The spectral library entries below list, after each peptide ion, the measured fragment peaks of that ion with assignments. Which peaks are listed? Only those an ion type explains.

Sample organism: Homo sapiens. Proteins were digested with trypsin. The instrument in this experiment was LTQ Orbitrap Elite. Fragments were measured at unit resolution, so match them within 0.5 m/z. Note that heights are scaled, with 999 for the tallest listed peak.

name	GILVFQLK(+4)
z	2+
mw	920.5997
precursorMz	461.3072
m/z  Abundance  Annotation
751.52  999  y6
638.46  771  y5
539.39  758  y4
376.27  612  y6 2+
452.16  475  precursor-H2O 2+
383.25  400  b4
284.17  319  b3
171.05  188  b2
355.26  95  a4
392.23  64  y3
752.46  59  y6 isotope
771.54  58  b7
530.50  54  b5
658.50  43  b6
540.38  42  y4 isotope
641.42  41  b6-NH3
639.37  30  y5 isotope
264.19  30  y2
Match probability: 99%

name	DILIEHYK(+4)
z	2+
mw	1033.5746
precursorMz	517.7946
m/z  Abundance  Annotation
508.80  999  precursor-H2O 2+
806.49  213  y6
403.87  189  y6 2+
693.44  189  y5
201.05  138  a2
807.47  114  y6 isotope
580.30  105  y4
460.52  103  y7 2+
229.07  86  b2
342.21  60  b3
884.40  33  b7
Match probability: 99%

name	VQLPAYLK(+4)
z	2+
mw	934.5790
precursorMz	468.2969
m/z  Abundance  Annotation
708.44  999  y6
595.34  542  y5
228.02  431  b2
341.17  217  b3
709.43  125  y6 isotope
210.99  111  b2-NH3
418.63  99  y7 2+
596.32  54  y5 isotope
819.44  43  y7-NH3
836.52  40  y7
785.41  27  b7
672.42  22  b6
Match probability: 99%